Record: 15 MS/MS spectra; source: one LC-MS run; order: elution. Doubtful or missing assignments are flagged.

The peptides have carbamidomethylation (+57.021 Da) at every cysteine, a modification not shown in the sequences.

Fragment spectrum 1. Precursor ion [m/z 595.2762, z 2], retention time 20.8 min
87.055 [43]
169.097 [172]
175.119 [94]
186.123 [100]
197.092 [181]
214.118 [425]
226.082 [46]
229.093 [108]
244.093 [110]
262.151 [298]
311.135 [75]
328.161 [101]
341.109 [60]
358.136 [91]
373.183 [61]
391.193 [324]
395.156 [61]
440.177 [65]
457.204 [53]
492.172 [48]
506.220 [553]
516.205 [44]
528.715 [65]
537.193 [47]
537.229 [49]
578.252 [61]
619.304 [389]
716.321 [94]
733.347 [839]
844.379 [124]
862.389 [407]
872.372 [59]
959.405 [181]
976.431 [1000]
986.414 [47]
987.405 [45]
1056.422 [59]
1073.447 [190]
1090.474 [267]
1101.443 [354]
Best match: VNNENLDESR
Confidence: very strong
Modifications: none
Explained intensity: 85%
Residues the ladder does not order: none
What each peak is:
175.119	y1 +R
262.151	y2 +S
391.193	y3 +E
506.220	y4 +D
619.304	y5 +L
733.347	y6 +N
862.389	y7 +E
976.431	y8 +N
1090.474	y9 +N
214.118	b2 +VN
328.161	b3 +N
457.204	b4 +E
373.183	y3-H2O
716.321	y6-NH3
844.379	y7-H2O
959.405	y8-NH3
1073.447	y9-NH3
537.229	y9-NH3^2+
197.092	b2-NH3
311.135	b3-NH3
440.177	b4-NH3
186.123	a2
226.082	int. NE-H2O
229.093	int. NN
244.093	int. NE
358.136	int. NNE
87.055	N immonium

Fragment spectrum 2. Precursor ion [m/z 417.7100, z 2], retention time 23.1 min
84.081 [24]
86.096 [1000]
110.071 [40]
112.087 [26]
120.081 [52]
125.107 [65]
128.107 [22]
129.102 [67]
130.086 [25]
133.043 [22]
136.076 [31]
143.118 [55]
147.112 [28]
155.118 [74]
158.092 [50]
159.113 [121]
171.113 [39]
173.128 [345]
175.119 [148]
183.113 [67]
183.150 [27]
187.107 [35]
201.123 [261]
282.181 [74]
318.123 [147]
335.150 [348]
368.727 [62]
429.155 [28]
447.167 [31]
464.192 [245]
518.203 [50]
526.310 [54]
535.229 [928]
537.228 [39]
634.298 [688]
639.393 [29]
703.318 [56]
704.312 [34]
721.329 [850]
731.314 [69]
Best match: LSVAECR
Confidence: very strong
Modifications: only the fixed ones
Explained intensity: 88%
Residues the ladder does not order: none
What each peak is:
175.119	y1 +R
335.150	y2 +C
464.192	y3 +E
535.229	y4 +A
634.298	y5 +V
721.329	y6 +S
201.123	b2 +LS
158.092	y1-NH3
318.123	y2-NH3
447.167	y3-NH3
518.203	y4-NH3
703.318	y6-H2O
183.113	b2-H2O
282.181	b3-H2O
173.128	a2
143.118	int. VA-CO
159.113	int. SV-CO
171.113	int. VA
187.107	int. SV
86.096	L/I immonium
112.087	R-NH3 immonium
133.043	C(cam) immonium

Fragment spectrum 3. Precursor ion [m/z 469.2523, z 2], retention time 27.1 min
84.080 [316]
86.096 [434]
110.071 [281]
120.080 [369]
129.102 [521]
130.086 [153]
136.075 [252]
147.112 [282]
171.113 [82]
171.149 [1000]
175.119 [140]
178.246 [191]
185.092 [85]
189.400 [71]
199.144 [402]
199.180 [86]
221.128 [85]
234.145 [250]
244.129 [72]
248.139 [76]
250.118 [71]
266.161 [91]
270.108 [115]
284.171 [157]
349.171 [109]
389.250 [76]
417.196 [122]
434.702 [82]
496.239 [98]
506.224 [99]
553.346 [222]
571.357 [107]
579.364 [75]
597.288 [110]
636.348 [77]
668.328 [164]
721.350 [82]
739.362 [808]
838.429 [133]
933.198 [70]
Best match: VVAATFDSK
Confidence: very strong
Modifications: none
Explained intensity: 62%
Residues the ladder does not order: none
What each peak is:
147.112	y1 +K
234.145	y2 +S
349.171	y3 +D
496.239	y4 +F
597.288	y5 +T
668.328	y6 +A
739.362	y7 +A
838.429	y8 +V
199.144	b2 +VV
129.102	y1-H2O
130.086	y1-NH3
721.350	y7-H2O
171.149	a2
171.113	int. VA
244.129	int. AAT
84.080	K-NH3 immonium
120.080	F immonium

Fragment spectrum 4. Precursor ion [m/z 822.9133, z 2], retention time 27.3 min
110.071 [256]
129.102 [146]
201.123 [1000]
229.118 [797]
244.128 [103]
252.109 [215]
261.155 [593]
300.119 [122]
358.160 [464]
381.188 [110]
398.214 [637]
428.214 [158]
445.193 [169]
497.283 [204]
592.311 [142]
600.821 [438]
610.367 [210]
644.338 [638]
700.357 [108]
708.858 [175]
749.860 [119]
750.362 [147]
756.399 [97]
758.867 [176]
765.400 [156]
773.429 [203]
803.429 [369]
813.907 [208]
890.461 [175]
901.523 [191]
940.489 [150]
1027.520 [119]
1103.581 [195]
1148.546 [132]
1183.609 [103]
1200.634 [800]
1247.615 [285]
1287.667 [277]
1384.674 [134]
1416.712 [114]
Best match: DLESPSDKYLVHNK
Confidence: very strong
Modifications: none
Explained intensity: 90%
Residues the ladder does not order: S6-D7
What each peak is:
261.155	y2 +NK
398.214	y3 +H
497.283	y4 +V
610.367	y5 +L
773.429	y6 +Y
901.523	y7 +K
1103.581	y9 +SD
1200.634	y10 +P
600.821	y10^2+
1287.667	y11 +S
644.338	y11^2+
1416.712	y12 +E
708.858	y12^2+
765.400	y13^2+ +L
229.118	b2 +DL
358.160	b3 +E
445.193	b4 +S
1148.546	b10
1247.615	b11 +V
1384.674	b12 +H
749.860	b13^2+ +N
129.102	y1-H2O
244.128	y2-NH3
381.188	y3-NH3
756.399	y6-NH3
1183.609	y10-NH3
592.311	y10-NH3^2+
201.123	a2
813.907	p-H2O^2+
252.109	int. HN
300.119	int. PSD
428.214	int. PSDK
110.071	H immonium
750.362	b13^2+ M+1

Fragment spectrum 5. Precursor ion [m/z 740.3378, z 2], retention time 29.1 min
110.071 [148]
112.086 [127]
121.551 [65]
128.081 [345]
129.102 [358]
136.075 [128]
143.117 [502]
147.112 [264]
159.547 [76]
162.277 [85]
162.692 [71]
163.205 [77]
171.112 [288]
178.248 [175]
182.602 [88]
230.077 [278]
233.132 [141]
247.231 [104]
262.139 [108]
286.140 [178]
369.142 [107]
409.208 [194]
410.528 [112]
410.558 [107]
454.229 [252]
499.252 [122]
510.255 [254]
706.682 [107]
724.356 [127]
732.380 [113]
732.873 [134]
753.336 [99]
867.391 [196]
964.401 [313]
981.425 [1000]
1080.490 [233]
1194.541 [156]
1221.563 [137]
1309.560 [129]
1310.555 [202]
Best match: GLNNVNDNETFDK
Confidence: very strong
Modifications: none
Explained intensity: 35%
Residues the ladder does not order: G1-L2, N3-D7, N8-E9
What each peak is:
147.112	y1 +K
262.139	y2 +D
409.208	y3 +F
510.255	y4 +T
753.336	y6 +NE
1309.560	y11
171.112	b2 +GL
129.102	y1-H2O
964.401	y8-H2O
143.117	a2
1310.555	y11 M+1

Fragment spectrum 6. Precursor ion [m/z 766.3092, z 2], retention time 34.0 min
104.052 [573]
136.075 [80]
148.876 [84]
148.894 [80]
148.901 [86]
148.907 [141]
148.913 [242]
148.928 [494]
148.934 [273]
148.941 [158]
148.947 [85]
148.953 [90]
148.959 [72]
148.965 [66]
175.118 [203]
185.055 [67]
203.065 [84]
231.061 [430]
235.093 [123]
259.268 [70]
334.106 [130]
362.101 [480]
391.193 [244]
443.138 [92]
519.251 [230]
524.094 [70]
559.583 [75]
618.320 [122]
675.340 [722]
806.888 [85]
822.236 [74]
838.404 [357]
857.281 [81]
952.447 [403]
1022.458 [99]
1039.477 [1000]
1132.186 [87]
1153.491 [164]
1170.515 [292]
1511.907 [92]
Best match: DDMMSNYGVQSER
Confidence: very strong
Modifications: none
Explained intensity: 68%
Protein match: Protein translocase subunit SecA (secA, A0A0T7APW0)
Protein positions: 490-502
Residues the ladder does not order: S11-E12
What each peak is:
175.118	y1 +R
391.193	y3 +SE
519.251	y4 +Q
618.320	y5 +V
675.340	y6 +G
838.404	y7 +Y
952.447	y8 +N
1039.477	y9 +S
1170.515	y10 +M
231.061	b2 +DD
362.101	b3 +M
857.281	b7
1022.458	y9-NH3
1153.491	y10-NH3
203.065	a2
334.106	a3
104.052	M immonium
136.075	Y immonium

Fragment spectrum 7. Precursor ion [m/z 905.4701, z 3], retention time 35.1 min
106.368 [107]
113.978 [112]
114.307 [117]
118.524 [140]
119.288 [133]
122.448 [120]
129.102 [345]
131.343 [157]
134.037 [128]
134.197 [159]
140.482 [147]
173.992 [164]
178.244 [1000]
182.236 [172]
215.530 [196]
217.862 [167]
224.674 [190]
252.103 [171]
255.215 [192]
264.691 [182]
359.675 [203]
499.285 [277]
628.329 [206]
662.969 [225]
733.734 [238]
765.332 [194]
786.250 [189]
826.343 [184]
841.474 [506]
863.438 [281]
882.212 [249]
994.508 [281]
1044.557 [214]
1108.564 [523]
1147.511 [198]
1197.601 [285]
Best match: VGDKVEVYVENQEDKSGQLILSHK
Confidence: weak
What each peak is:
863.438	y15^2+
994.508	y17^2+ +YV
1108.564	y19^2+ +EV
499.285	b5
628.329	b6 +E
129.102	a2

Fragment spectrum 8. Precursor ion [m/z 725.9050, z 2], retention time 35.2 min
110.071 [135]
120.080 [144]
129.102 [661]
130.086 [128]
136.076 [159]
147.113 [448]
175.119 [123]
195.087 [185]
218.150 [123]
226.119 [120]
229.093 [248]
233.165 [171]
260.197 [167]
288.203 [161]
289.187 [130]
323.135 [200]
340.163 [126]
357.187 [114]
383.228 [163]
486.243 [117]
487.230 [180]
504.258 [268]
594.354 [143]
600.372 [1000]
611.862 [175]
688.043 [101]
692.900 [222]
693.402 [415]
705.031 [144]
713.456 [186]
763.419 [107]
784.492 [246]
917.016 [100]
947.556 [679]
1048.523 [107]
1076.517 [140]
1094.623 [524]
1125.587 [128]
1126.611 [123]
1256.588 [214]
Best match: NNKFYAIPTIAAK
Confidence: very strong
Modifications: none
Explained intensity: 64%
Residues the ladder does not order: P8-I10
What each peak is:
147.113	y1 +K
218.150	y2 +A
289.187	y3 +A
600.372	y6 +PTI
713.456	y7 +I
784.492	y8 +A
947.556	y9 +Y
1094.623	y10 +F
611.862	y11^2+ +K
229.093	b2 +NN
357.187	b3 +K
504.258	b4 +F
129.102	y1-H2O
130.086	y1-NH3
340.163	b3-NH3
486.243	b4-H2O
487.230	b4-NH3
383.228	int. AIPT
120.080	F immonium
136.076	Y immonium

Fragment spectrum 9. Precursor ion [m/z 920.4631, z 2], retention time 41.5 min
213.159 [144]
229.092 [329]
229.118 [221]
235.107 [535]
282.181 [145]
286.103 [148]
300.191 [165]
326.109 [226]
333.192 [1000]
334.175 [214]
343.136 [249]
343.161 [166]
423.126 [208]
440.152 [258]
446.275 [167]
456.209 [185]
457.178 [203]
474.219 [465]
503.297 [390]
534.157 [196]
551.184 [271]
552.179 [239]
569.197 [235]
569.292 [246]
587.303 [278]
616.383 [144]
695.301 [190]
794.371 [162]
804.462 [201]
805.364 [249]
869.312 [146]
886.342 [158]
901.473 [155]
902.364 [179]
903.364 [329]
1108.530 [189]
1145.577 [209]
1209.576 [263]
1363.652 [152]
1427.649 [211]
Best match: VLSLSMTSVQVNEAM[Oxidation]SK
Confidence: strong
Modifications: oxidation on M15
Explained intensity: 19%
Protein match: Cell surface protein SprA (sprA, A0A2M8M815)
Protein positions: 2381-2397
Residues the ladder does not order: V1-L2, S5-M6, S8-Q10, N12-K17
What each peak is:
695.301	y6
794.371	y7 +V
1108.530	y10 +SVQ
1209.576	y11 +T
1427.649	y13 +SM
213.159	b2 +VL
300.191	b3 +S
1145.577	y11-CH4SO
1363.652	y13-CH4SO
282.181	b3-H2O

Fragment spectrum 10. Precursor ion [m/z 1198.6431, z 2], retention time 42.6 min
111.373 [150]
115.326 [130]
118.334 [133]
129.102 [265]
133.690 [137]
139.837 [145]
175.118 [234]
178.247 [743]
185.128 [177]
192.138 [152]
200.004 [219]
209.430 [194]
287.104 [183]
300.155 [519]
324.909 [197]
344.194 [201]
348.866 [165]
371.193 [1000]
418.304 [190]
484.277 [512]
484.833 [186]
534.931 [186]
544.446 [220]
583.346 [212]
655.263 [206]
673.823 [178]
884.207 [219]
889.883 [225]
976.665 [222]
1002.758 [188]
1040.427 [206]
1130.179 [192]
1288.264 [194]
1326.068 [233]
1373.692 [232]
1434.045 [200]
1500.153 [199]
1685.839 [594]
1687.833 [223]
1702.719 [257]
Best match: ADIAIVKPNTPWTVTEANIQSK
Confidence: strong
Modifications: none
Explained intensity: 35%
Residues the ladder does not order: A1-I3, P8-T10, P11-K22
What each peak is:
1373.692	y12
1685.839	y15 +PNT
300.155	b3 +ADI
371.193	b4 +A
484.277	b5 +I
583.346	b6 +V
129.102	y1-H2O
344.194	y3-H2O

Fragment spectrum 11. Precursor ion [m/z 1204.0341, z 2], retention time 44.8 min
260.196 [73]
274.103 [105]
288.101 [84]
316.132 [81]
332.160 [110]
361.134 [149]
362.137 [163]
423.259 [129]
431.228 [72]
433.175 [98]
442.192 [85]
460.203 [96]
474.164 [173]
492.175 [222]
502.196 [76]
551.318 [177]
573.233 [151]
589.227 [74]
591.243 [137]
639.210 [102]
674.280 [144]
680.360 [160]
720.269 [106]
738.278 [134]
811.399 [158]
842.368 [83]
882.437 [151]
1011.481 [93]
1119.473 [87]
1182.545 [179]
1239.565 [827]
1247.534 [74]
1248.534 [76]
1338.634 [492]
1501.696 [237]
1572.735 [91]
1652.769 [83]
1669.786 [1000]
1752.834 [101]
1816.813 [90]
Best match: MSSADVM[Oxidation]PAYVGGNEAMEQYLK
Confidence: very strong
Modifications: oxidation on M7
Explained intensity: 90%
Residues the ladder does not order: M1-D5, G13-N14, L21-K22
What each peak is:
260.196	y2 +LK
423.259	y3 +Y
551.318	y4 +Q
680.360	y5 +E
811.399	y6 +M
882.437	y7 +A
1011.481	y8 +E
1182.545	y10 +GN
1239.565	y11 +G
1338.634	y12 +V
1501.696	y13 +Y
1572.735	y14 +A
1669.786	y15 +P
1816.813	y16 +M[Oxidation]
492.175	b5
591.243	b6 +V
738.278	b7 +M[Oxidation]
1652.769	y15-NH3
1752.834	y16-CH4SO
288.101	b3-H2O
474.164	b5-H2O
573.233	b6-H2O
674.280	b7-CH4SO
720.269	b7-H2O
842.368	b9-CH4SO
274.103	int. SAD
316.132	int. M[Oxidation]PA
332.160	int. PAY
361.134	int. SSAD
362.137	int. DVM[Oxidation]
431.228	int. PAYV
433.175	int. ADVM[Oxidation]

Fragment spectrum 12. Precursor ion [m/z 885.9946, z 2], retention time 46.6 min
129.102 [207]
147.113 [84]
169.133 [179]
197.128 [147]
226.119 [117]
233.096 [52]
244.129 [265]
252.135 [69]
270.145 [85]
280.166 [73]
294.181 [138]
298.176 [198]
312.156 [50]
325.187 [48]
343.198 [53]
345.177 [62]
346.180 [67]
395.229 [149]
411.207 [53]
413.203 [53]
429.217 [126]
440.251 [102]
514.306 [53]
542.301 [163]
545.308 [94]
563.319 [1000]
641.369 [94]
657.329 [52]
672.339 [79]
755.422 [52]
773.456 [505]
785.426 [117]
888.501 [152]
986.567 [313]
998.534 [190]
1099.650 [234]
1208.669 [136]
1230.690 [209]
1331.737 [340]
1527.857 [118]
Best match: KDPVTMLVNPLPATFK
Confidence: very strong
Modifications: none
Explained intensity: 93%
Residues the ladder does not order: K1-D2, P3-V4, V8-N9, P10-L11, P12-A13
What each peak is:
147.113	y1 +K
294.181	y2 +F
395.229	y3 +T
563.319	y5 +PA
773.456	y7 +PL
986.567	y9 +VN
1099.650	y10 +L
1230.690	y11 +M
1331.737	y12 +T
1527.857	y14 +PV
244.129	b2 +KD
440.251	b4 +PV
672.339	b6 +TM
785.426	b7 +L
998.534	b9 +VN
1208.669	b11 +PL
129.102	y1-H2O
545.308	y5-H2O
755.422	y14-H2O^2+
226.119	b2-H2O
169.133	int. PV-CO
197.128	int. PV
233.096	int. TM
252.135	int. PAT-H2O
270.145	int. PAT
280.166	int. PVT-H2O
298.176	int. PVT
312.156	int. DPV
325.187	int. NPL
346.180	int. TML
413.203	int. DPVT
429.217	int. PVTM
542.301	int. PVTML
641.369	int. PVTMLV

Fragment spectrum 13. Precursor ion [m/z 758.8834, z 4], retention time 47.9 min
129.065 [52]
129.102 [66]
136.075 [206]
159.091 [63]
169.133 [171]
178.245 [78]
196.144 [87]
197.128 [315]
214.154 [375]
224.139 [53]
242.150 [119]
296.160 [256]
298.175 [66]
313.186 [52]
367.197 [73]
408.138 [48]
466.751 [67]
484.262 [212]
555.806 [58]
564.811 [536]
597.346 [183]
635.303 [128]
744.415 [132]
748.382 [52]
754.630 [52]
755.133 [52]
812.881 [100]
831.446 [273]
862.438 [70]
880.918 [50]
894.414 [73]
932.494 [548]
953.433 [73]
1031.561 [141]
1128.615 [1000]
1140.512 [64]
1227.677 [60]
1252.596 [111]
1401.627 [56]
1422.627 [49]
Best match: QIAASDAANEWIKDEYVPVTSFIHTAR
Confidence: strong
Modifications: none
Explained intensity: 87%
Residues the ladder does not order: Q1-I2, A4-Y16, H24-R27
What each peak is:
484.262	y4
597.346	y5 +I
744.415	y6 +F
831.446	y7 +S
932.494	y8 +T
466.751	y8^2+
1031.561	y9 +V
1128.615	y10 +P
564.811	y10^2+
1227.677	y11 +V
242.150	b2 +QI
313.186	b3 +A
555.806	y10-H2O^2+
224.139	b2-H2O
296.160	b3-NH3
367.197	b4-NH3
953.433	b10-H2O
1252.596	b12-H2O
812.881	b15-H2O^2+
894.414	b16-H2O^2+
214.154	a2
754.630	p-NH3^4+
169.133	int. VP-CO
197.128	int. VP
298.175	int. PVT
408.138	int. DEY
136.075	Y immonium
159.091	W immonium

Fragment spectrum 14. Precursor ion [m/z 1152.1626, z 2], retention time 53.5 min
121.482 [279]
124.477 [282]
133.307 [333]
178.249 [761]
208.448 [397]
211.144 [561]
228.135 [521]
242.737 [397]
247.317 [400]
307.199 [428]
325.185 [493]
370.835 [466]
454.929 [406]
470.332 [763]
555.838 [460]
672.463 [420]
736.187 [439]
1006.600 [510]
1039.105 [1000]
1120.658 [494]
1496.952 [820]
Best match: NIPM[Oxidation]TPHPIYLTVILNPLIK
Confidence: weak
What each peak is:
470.332	y4
1496.952	y13
228.135	b2 +NI
325.185	b3 +P

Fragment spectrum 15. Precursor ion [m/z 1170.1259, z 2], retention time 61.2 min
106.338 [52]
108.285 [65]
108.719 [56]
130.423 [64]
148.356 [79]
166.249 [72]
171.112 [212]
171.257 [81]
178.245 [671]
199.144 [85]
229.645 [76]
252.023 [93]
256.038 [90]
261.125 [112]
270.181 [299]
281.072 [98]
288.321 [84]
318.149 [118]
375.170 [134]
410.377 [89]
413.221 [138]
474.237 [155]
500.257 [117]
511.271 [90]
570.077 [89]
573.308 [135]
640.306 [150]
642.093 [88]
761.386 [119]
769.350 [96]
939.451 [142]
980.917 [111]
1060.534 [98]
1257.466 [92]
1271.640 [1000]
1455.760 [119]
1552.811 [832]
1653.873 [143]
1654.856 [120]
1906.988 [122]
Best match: VAVVGM[Oxidation]LTPAIPNWLEEGLWK
Confidence: strong
Modifications: oxidation on M6
Explained intensity: 53%
Residues the ladder does not order: V1-A2, V4-M6, A10-I11, P12-N13, W14-L15, E16-K21
What each peak is:
761.386	y6
1060.534	y8 +WL
1271.640	y10 +PN
1455.760	y12 +AI
1552.811	y13 +P
1653.873	y14 +T
171.112	b2 +VA
270.181	b3 +V
573.308	b6 +VGM[Oxidation]
199.144	int. VV
261.125	int. M[Oxidation]L
318.149	int. GM[Oxidation]L
640.306	int. PNWLE
769.350	int. PNWLEE

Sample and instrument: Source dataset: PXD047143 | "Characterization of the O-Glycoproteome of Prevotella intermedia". The sample originates from Prevotella intermedia ATCC 25611 = DSM 20706. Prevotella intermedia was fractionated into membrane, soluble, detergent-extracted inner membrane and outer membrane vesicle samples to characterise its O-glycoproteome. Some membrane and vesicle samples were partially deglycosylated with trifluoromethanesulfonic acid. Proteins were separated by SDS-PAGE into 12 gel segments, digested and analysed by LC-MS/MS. The sample: strain: ATCC 25611. Peptides were produced with trypsin as the protease. Spectrometer: Orbitrap Fusion Lumos.